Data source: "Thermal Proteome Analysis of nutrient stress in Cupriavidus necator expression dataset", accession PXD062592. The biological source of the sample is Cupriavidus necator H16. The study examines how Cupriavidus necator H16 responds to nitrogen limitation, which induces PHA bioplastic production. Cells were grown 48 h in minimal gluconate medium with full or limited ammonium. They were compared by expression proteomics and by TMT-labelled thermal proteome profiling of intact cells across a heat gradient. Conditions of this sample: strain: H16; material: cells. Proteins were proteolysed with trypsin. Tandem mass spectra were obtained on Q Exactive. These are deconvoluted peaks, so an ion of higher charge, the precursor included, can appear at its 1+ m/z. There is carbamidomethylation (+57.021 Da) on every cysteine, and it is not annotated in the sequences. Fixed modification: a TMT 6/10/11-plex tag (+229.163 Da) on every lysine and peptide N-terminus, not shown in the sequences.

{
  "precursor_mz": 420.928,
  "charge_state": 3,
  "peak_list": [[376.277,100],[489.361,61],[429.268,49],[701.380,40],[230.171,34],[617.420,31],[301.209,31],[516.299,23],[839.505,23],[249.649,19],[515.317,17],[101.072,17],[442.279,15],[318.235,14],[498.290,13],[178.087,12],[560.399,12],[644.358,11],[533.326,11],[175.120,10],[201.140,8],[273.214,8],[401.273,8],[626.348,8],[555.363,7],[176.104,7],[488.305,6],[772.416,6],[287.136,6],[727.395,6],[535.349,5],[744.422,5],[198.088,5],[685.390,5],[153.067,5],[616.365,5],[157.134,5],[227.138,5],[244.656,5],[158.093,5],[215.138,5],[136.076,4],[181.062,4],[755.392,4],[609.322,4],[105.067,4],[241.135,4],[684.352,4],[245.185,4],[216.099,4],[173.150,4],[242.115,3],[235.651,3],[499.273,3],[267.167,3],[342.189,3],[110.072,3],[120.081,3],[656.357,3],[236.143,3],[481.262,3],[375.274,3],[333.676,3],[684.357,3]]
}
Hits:
1. AQSQGALK (99%)
Modified residues: only the fixed ones | Chemical formula: C49[13C]8H99N13[15N]2O16 | Monoisotopic mass: 1259.7603 Da | Intensity explained: 66% | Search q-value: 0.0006 | Protein: Glyceraldehyde-3-phosphate dehydrogenase (gapA, Q0K700) | Position in protein: 263-270 | Protein's organism: Cupriavidus necator | Observed mass: 1259.762 Da | Residues whose order the peaks leave open: none
Peak identities:
* 101.072 = imm(Q)
* 198.088 = int. QS-H2O
* 216.099 = int. QS
* 230.171 = intact tag
* 245.185 = y2^2
* 273.214 = a1
* 301.209 = b1
* 376.277 = y1
* 401.273 = a2
* 429.268 = b2
* 488.305 = a3
* 489.361 = y2
* 498.290 = b3-H2O
* 499.273 = b3-NH3
* 516.299 = b3
* 560.399 = y3
* 616.365 = a4
* 617.420 = y4
* 626.348 = b4-H2O
* 644.358 = b4
* 684.352 = b5-NH3
* 701.380 = b5
* 744.422 = a6
* 755.392 = b6-NH3
* 772.416 = b6